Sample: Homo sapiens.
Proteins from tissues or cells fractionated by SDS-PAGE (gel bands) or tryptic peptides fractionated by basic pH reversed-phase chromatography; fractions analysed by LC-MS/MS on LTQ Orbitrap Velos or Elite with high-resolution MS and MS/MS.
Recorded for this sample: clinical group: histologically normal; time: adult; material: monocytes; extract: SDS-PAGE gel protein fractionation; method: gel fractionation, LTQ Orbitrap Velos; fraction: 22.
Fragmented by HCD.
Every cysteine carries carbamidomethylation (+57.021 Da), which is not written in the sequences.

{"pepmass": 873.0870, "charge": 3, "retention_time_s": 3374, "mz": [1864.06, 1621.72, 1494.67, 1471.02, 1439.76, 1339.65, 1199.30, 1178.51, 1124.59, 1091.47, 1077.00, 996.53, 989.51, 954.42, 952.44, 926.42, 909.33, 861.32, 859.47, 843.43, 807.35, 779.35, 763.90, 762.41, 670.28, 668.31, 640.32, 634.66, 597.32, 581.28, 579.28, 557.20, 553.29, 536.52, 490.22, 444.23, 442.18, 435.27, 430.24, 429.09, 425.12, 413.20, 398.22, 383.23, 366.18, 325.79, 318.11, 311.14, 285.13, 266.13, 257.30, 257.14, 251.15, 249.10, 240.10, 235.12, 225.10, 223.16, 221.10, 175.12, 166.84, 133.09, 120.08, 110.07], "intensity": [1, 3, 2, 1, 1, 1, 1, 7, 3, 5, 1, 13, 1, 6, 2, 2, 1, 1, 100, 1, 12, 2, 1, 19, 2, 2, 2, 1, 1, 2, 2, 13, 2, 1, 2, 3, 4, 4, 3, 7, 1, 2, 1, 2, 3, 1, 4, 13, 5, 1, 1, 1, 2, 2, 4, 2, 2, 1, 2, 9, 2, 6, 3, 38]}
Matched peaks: 859.47 [y7+], 110.07 [imm H], 762.41 [y6+], 996.53 [y8+], 557.20 [b5+], 311.14 [b3+], 807.35 [b7+], 175.12 [y1+], 1178.51 [b10+], 954.42 [b8+], 285.13 [HF internal], 1091.47 [b9+], 442.18 [b4+], 318.11 [AMD internal], 240.10 [b2+], 435.27 [y3+], 366.18 [DIH internal], 430.24 [y7++], 444.23 [PAFQ internal], 1621.72 [b14+], 1124.59 [y9+], 120.08 [imm F], 251.15 [IH internal], 670.28 [b6+], 413.20 [FQH internal], 225.10 [HS internal], 235.12 [HP internal], 779.35 [a7+], 581.28 [PAFQH internal], 926.42 [a8+], 398.22 [IHF internal], 266.13 [QH internal], 223.16 [IH-CO internal], 257.14 [HF-CO internal]
Peptide matches:
* (pyro)-QQAMDIHFHSPAFQHPPTEFIR, near certain
PTMs: cyclisation to pyroglutamate on the N-terminus
Chemical formula: C120H169N33O32S
Mass error: +2.3 ppm
Backbone bonds with an ion: 15 of 21
Order taken from the database: Q1-Q2, P11-F13, P17-E19, F20-I21